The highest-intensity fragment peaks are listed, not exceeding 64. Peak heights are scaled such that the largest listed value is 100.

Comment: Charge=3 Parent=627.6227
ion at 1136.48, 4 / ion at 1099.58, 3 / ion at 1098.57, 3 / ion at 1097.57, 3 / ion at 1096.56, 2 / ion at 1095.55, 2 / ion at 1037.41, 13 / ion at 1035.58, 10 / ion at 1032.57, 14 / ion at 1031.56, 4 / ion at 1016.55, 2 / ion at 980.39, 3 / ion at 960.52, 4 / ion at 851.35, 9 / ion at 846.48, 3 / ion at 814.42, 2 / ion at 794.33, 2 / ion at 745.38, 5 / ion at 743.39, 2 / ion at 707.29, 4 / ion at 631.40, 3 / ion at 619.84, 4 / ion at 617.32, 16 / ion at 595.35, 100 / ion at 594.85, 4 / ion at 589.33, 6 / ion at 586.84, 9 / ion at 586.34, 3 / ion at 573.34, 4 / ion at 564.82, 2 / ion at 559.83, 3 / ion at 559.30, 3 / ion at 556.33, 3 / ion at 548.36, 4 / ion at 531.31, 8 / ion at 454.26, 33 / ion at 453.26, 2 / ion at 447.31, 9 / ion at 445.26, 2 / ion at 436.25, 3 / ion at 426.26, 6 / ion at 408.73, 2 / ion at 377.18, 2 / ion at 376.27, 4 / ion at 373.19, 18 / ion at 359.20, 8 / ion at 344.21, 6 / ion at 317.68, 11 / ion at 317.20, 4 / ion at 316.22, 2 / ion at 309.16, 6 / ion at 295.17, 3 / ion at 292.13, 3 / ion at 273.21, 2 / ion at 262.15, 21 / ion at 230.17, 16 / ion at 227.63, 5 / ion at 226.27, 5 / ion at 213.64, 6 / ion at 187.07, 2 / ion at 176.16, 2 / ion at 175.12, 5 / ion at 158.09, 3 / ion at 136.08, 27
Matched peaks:
ion	m/z
Y immonium	136.08
y1-NH3	158.09
y1	175.12
GE internal	187.07
b2 2+	227.63
tag ion	230.17
y2	262.15
YQ internal	292.13
b3 2+	309.16
b1	317.20
b4 2+	373.19
y3	377.18
a2	426.26
b2-H2O	436.25
b2	454.26
a3	589.33
b3	617.32
y6	707.29
b4	745.38
y7	794.33
y8	851.35
y9	980.39
y10	1037.41
y11	1136.48
Peptide call: [TMT6plex]-SHYQVGEGSSNEDSR, probability 0.99
Modified residues: a TMT 6/10/11-plex tag on the N-terminus
Formula: C73[13C]4H118N23[15N]O31
Bonds covered: 12 of 14
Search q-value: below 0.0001
Measured neutral mass: 1879.846 Da

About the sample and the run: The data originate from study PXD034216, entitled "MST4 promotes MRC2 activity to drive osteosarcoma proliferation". The sample under study is from Homo sapiens. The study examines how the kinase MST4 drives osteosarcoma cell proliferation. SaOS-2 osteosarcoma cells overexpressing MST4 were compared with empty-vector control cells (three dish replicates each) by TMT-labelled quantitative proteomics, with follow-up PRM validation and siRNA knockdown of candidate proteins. Recorded for this sample: strain: SaOS-2; material: osteosarcoma cells; tmt mix: MST4 overexpression and empty vector control, three replicates each. Proteolytic enzyme: trypsin. Mass spectrometer: Orbitrap Fusion. Fragmentation method: HCD.